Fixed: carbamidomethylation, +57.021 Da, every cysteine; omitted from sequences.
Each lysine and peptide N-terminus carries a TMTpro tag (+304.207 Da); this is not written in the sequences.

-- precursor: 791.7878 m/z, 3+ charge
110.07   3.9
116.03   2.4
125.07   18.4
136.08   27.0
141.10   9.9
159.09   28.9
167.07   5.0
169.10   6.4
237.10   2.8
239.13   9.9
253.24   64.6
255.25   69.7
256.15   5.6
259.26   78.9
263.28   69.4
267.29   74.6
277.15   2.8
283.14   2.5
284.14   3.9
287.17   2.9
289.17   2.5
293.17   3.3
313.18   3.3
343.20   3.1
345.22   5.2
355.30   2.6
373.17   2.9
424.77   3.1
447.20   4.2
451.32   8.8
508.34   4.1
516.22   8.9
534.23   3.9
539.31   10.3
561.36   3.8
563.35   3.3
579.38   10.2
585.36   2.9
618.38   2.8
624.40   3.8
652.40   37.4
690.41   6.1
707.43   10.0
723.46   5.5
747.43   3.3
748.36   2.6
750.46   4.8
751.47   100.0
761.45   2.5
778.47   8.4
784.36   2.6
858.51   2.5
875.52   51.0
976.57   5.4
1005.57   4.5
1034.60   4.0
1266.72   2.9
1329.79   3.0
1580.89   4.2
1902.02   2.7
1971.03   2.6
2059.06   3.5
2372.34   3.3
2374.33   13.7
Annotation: {"Imm-Y": 136.08, "Imm-W": 159.09, "int(PWY)": 447.20, "y1": 451.32, "int(PWYS)": 534.23, "b2": 539.31, "y2": 579.38, "a3": 624.40, "b3": 652.40, "y3-NH3": 690.41, "y3": 707.43, "int(PWYSLT)": 748.36, "b4": 751.47, "y4-NH3": 761.45, "y4": 778.47, "y5": 875.52, "y6": 976.57, "b6": 1034.60}
Peptide call: SFLVPWYSLTPAQQK
How sure: confident, 99%
Chemical formula: C101[13C]14H175N21[15N]4O28 | Error: +1.1 ppm | Bond coverage: 10 of 14 | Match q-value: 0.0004 | Protein: Metalloproteinase inhibitor 1 (Timp1, G3IBH0) | Observed mass: 2372.342 Da | Order taken from the database: S1-F2, P5-W6, Y7-L9

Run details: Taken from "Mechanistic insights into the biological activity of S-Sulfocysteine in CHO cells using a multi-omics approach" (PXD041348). The analysed material came from Cricetulus griseus. Sample conditions: run type: fraction series; strain: CHO-K1 GS; material: cells; extract: tryptic peptides, high pH reversed-phase fraction; fraction: fraction 4. Proteolysis: trypsin. Instrument: timsTOF Pro.